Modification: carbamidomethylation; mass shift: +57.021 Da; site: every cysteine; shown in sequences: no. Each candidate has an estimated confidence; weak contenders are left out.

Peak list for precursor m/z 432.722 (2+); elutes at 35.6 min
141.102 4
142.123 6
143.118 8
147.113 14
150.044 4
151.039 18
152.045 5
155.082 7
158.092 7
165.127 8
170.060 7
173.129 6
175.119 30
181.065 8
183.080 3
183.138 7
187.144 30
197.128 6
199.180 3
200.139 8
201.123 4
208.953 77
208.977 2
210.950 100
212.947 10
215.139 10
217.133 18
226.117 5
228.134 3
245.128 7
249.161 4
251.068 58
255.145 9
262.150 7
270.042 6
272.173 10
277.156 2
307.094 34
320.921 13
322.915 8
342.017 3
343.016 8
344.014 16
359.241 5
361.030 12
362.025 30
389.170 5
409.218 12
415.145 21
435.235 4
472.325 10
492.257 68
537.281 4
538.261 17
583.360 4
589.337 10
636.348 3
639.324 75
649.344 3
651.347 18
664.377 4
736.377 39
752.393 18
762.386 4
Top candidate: AGPFGYPR (prob. 99%)
Mods: none
Theoretical neutral mass: 863.4290 Da
Matched intensity: 26%
Bond coverage: 6 of 7
Taxon: Homo sapiens
Peak annotations:
- y1-17, 158.092
- y1, 175.119
- b3, 226.117
- y2-17, 255.145
- y2, 272.173
- y3, 435.235
- y4, 492.257
- y5, 639.324
- y6, 736.377

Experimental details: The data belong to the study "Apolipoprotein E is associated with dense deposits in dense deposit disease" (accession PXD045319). Source species: Homo sapiens. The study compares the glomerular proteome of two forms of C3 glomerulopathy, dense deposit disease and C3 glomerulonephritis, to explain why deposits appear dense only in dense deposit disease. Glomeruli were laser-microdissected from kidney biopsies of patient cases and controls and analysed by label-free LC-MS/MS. Experimental condition: material: laser-microdissected glomeruli (FFPE kidney biopsy); clinical group: C3 glomerulonephritis. The proteins had been digested by trypsin.